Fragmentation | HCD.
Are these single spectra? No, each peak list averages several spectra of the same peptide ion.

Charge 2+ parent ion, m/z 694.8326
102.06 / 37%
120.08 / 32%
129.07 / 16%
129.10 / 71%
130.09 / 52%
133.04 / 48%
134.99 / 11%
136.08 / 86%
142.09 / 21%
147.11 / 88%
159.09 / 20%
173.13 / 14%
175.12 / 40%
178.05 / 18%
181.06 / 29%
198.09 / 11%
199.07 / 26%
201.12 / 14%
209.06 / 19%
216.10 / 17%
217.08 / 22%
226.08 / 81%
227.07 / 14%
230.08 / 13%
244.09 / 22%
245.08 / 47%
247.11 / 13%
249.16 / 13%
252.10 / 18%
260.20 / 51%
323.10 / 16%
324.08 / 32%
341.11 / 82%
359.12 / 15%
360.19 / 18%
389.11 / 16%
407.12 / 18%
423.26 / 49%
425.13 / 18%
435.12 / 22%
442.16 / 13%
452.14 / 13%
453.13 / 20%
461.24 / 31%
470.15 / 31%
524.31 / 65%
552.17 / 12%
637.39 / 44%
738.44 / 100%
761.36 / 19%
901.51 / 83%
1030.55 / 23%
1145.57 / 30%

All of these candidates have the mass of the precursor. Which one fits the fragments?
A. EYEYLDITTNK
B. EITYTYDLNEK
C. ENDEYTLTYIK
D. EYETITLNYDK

Candidate C. Ion types: b and y; matched: 1 for A, 1 for B, 11 for C and 1 for D.

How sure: 0.99
Assignments:
102.06 a1
129.10 y1-H2O
130.09 y1-NH3
136.08 imm. Y
147.11 y1
216.10 a2
217.08 int. DE-CO
226.08 b2-H2O
227.07 b2-NH3
230.08 int. ND
244.09 b2
245.08 int. DE
260.20 y2
341.11 b3-H2O
359.12 b3
423.26 y3
470.15 b4-H2O
524.31 y4
637.39 y5
738.44 y6
901.51 y7
1030.55 y8
1145.57 y9